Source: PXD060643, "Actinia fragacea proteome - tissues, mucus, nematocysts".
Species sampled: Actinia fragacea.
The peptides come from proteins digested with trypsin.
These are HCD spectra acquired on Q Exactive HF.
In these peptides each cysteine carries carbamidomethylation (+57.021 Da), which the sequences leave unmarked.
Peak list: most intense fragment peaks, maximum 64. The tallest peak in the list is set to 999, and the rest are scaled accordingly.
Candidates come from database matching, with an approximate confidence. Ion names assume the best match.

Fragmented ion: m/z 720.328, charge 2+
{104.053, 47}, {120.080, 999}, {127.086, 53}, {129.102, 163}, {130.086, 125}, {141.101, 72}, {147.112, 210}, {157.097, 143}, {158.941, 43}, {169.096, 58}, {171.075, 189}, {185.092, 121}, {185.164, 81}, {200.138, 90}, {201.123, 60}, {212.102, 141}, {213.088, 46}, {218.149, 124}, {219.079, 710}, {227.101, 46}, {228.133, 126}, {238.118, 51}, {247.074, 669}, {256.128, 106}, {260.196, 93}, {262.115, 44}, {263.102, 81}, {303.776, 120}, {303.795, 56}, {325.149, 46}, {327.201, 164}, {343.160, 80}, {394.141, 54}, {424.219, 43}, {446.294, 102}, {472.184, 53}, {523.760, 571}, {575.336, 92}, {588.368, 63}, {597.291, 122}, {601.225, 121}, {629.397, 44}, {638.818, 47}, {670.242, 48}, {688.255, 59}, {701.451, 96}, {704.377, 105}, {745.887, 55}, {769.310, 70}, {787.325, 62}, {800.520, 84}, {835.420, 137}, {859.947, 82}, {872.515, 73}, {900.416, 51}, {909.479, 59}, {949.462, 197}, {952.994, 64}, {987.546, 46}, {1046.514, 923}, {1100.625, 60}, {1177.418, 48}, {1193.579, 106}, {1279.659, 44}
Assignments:
120.080,imm(F)
1046.514,y9
219.079,a2
247.074,b2
523.760,y9(2+)
147.112,y1
949.462,y8
129.102,y1-H2O
212.102,internal PN
835.420,y7
130.086,y1-NH3
597.291,y10(2+)
601.225,internal PNMEE
1193.579,y10
704.377,y6
446.294,y4
260.196,y2
575.336,y5
688.255,internal PNMEES
394.141,b3
472.184,internal PNME
104.053,imm(M)
Sequences that fit:
1. DMFPNMEESVIK (almost certain, 99%)
Mods: none; Molecular formula: C62H98N14O21S2; Monoisotopic mass: 1438.6472 Da; Cleavages seen: 9 of 11; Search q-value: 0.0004; Protein: Toll-interacting protein-like (LOC116294132, A0A6P8HR13); Position in protein: 249-260; Stretches of unproven order: D1-M2, S9-V10